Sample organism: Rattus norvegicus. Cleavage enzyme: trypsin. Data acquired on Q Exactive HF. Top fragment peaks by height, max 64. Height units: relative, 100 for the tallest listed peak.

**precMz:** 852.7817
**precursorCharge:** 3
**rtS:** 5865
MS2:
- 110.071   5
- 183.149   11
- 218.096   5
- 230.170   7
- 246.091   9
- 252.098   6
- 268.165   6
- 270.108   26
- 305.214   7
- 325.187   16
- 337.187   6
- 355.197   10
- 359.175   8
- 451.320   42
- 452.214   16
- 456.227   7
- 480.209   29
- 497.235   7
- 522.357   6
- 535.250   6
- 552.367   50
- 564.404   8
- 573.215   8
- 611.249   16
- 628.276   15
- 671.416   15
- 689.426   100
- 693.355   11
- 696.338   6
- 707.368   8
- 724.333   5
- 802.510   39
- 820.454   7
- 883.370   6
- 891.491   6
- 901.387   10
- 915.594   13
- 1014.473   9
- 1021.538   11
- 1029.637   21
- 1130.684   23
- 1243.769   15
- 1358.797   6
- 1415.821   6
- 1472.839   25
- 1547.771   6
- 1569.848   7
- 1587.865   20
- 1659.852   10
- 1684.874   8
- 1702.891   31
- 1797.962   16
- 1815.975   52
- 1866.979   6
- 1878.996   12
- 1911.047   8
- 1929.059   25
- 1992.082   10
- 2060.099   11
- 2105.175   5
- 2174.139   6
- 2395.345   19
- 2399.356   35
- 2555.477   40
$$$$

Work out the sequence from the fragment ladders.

The precursor's neutral mass is 2555.323 Da, given m/z 852.7817 and charge 3+.

y ladder, read from the C-terminal end, beginning with water plus a proton (19.018):
y1 451.320: +432.302 = K(+304.21)
y2 552.367: +101.047 = T
y3 689.426: +137.059 = H
y4 802.510: +113.084 = L/I
y5 915.594: +113.084 = L/I
y6 1029.637: +114.043 = N
y7 1130.684: +101.047 = T
y8 1243.769: +113.085 = L/I
y9 1358.797: +115.028 = D
y10 1415.821: +57.024 = G
y11 1472.839: +57.018 = G
y12 1587.865: +115.026 = D
y13 1702.891: +115.026 = D
y14 1815.975: +113.084 = L/I
y15 1929.059: +113.084 = L/I
y16 2060.099: +131.040 = M
y17 2174.139: +114.040 = N
Taking the last y ion from MH+ leaves 382.19 = a gap of unknown composition

b ladder from the N-terminus, baseline proton = 1.007:
b ion 270.108: +269.101 = a gap of unknown composition
b ion 497.235: +227.127 = a gap, perhaps A + R, or L/I + N, or Q + V
b ion 628.276: +131.041 = M

The complement of y 2174.139 lies 113.09 from b 270.108: L/I

What the steps support is {269.101}LNMLLDDGGDLTNLLHTK[TMTpro]; they leave the rest open. Read L as L or I.

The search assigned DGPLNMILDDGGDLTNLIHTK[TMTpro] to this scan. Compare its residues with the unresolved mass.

269.101 = DGP (calculated 269.101)
Whole peptide: calculated 2555.323 Da, measured 2555.323.

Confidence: 99%
Fragment ions: immonium H 110.07, internal NM-CO 218.10, internal NM 246.09, b_3-H2O 252.10, internal GPL 268.17, b_3 270.11, cleaved tag 305.21, internal PLN 325.19, internal LNM 359.18, y_1 451.32, internal PLNM 456.23, b_5-NH3 480.21, b_5 497.24, y_2 552.37, b_6-NH3 611.25, b_6 628.28, y_3-H2O 671.42, y_3 689.43, b_7-NH3 724.33, y_4 802.51, y_5 915.59, y_6 1029.64, y_7 1130.68, y_8 1243.77, y_9 1358.80, y_10 1415.82, y_11 1472.84, y_12-H2O 1569.85, y_12 1587.87, y_13-H2O 1684.87, y_13 1702.89, y_14-H2O 1797.96, y_14 1815.98, y_15-H2O 1911.05, y_15 1929.06, y_16 2060.10, y_17 2174.14